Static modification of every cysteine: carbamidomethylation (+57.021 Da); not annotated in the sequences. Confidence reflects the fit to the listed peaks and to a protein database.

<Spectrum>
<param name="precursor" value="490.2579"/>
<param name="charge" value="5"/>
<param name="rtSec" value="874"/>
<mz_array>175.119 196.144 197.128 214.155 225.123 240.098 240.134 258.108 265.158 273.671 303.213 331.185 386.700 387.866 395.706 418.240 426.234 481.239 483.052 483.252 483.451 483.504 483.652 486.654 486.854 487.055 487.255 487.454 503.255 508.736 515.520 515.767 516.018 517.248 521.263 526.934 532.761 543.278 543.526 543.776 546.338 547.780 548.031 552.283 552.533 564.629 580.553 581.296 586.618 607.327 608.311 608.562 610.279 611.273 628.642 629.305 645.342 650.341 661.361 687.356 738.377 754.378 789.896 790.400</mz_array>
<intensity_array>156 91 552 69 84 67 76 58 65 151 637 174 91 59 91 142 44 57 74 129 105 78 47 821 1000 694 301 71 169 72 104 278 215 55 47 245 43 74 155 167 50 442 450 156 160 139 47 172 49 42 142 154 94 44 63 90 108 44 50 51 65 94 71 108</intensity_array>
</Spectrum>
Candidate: QIEQEKLASMKKQDEDKDKR [near certain]
Modifications: none; Chemical formula: C101H175N31O37S; Monoisotopic mass: 2446.2486 Da; Error: +1.8 ppm; Protein: Serine/arginine repetitive matrix protein 1 (SRRM1, Q8IYB3); Position in protein: 135-154; Organism: Homo sapiens; Stretches of unproven order: Q1-Q4, S9-M10, Q13-D14
Marked peaks: 175.119 is y1+, 214.155 is a2+, 225.123 is b2-NH3+, 240.098 is internal EQ-H2O, 258.108 is internal EQ, 265.158 is y4-NH3++, 273.671 is y4++, 303.213 is y2+, 331.185 is y5++, 386.700 is y6-H2O++, 387.866 is y9+++, 395.706 is y6++, 418.240 is y3+, 426.234 is b7-H2O++, 481.239 is b4-H2O+, 486.654 is precursor-H2O^5, 486.854 is precursor-NH3^5, 487.055 is precursor-NH3^5 13C, 487.255 is precursor-NH3^5 13C2, 487.454 is precursor-NH3^5 13C3, 503.255 is y12+++, 508.736 is y8-NH3++, 517.248 is y8++, 526.934 is y13+++, 546.338 is y4+, 564.629 is y14+++, 581.296 is y9++, 607.327 is y15+++, 610.279 is b5-H2O+, 645.342 is y10++, 650.341 is y16+++, 661.361 is y5+, 738.377 is b6-H2O+, 754.378 is y12++, 789.896 is y13++, 790.400 is y6+

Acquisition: The sample was obtained from Homo sapiens. Sample conditions: strain: HEK293T; material: cells. enzyme=trypsin. Spectra were acquired by HCD fragmentation.